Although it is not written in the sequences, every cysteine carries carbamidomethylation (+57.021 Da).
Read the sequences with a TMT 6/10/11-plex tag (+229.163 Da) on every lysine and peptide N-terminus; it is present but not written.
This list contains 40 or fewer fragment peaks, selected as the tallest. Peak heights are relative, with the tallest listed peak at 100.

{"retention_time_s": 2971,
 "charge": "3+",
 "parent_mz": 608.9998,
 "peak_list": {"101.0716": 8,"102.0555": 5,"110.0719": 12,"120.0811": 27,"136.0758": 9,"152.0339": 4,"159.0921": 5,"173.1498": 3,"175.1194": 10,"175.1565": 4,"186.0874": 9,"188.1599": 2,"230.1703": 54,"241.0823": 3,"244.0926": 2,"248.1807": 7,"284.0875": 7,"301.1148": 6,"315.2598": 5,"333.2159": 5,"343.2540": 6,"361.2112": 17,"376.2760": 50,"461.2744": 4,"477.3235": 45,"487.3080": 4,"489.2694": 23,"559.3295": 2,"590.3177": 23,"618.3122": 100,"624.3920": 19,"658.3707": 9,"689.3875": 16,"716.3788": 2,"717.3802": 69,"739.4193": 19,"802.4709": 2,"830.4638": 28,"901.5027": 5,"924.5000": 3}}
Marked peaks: 101.0716 Imm-Q; 102.0555 Imm-E; 120.0811 Imm-F; 186.0874 int(GQ); 230.1703 intact tag; 244.0926 int(QD); 301.1148 int(GQD); 333.2159 a1; 361.2112 b1; 376.2760 y1; 461.2744 a2; 477.3235 y2; 489.2694 b2; 590.3177 a3; 618.3122 b3; 624.3920 y3; 689.3875 a4; 717.3802 b4; 739.4193 y4; 802.4709 a5; 830.4638 b5; 901.5027 b6; 924.5000 y6
Top candidate: MQEVLAGQDFTK, secure, 99%
PTMs: only the fixed ones; Elemental formula: C75[13C]8H135N17[15N]2O24S; Explained intensity: 85%; Bond coverage: 10 of 11

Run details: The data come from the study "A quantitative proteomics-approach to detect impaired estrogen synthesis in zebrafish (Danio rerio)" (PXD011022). The sample was prepared from Danio rerio. The sample: material: testis; time: 21 days exposure. Digestion: trypsin. Tandem mass spectra were obtained on Q Exactive.